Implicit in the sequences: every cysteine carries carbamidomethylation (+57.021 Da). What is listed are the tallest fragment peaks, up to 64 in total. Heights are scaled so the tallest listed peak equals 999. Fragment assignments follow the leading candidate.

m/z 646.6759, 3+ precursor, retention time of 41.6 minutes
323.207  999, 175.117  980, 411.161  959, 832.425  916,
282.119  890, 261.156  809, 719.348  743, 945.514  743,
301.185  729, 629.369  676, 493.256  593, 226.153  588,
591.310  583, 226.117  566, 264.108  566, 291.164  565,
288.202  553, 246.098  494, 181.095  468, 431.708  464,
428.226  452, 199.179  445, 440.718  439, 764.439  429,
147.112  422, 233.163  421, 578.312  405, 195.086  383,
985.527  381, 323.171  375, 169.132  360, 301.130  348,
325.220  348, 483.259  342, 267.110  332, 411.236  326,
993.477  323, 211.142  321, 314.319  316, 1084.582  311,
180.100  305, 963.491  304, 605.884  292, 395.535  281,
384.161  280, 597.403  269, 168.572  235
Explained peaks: 147.112 y1 +K; 291.164 y3 +GS; 428.226 y4 +H; 719.348 y6 +QY; 832.425 y7 +L; 945.514 y8 +I; 764.439 y13 2+; 282.119 b3 +GSH; 411.161 b4 +E; 440.718 b8 2+; 264.108 b3-H2O; 431.708 b8-H2O 2+; 323.207 PPK internal
Candidate: GSHEPPKFIILQYHGSK
Assignment confidence: near certain, 99%
Modifications: none
Calculated monoisotopic mass: 1937.0159 Da
Matched intensity: 37%
Bond coverage: 9 of 16
Source protein: Probable cytosol aminopeptidase (pepA, A0A0K2G6Y2)
Position in protein: 242-258
Observed mass: 1937.006 Da

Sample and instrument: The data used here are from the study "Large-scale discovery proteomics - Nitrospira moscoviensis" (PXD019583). Taxonomy: Nitrospira moscoviensis. Sample conditions: run type: fraction series; strain: M-1; genome: NZ_CP011801.1; material: cells; medium: NOB mineral salts medium with nitrite; setting: membrane bioreactor, steady state; extract: soluble protein fraction, high pH reversed-phase fractionated; fraction: high pH fraction 6. Digested with trypsin. Measurements were performed with Q Exactive as the instrument.